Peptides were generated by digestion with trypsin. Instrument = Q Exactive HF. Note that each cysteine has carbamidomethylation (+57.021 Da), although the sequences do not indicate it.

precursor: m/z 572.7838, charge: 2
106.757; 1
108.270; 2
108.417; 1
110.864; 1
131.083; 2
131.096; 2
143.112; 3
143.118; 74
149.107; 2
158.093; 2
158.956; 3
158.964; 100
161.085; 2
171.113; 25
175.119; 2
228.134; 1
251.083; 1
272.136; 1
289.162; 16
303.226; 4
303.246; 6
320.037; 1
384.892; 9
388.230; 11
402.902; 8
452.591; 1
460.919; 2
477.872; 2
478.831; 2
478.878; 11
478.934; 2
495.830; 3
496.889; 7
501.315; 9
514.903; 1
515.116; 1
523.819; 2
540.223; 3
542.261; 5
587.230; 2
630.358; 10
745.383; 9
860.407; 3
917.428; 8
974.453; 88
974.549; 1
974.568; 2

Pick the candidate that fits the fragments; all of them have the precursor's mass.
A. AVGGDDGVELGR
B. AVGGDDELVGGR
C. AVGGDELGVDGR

AVGGDDELVGGR, candidate B. b and y ions matched: 8 for A, 11 for B and 7 for C.

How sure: secure, 99%
Matched peaks:
* 175.119 = y(1)
* 289.162 = y(3)
* 388.230 = y(4)
* 501.315 = y(5)
* 630.358 = y(6)
* 745.383 = y(7)
* 860.407 = y(8)
* 917.428 = y(9)
* 974.453 = y(10)
* 171.113 = b(2)
* 228.134 = b(3)
* 158.093 = y(1)-NH3
* 272.136 = y(3)-NH3
* 143.118 = a(2)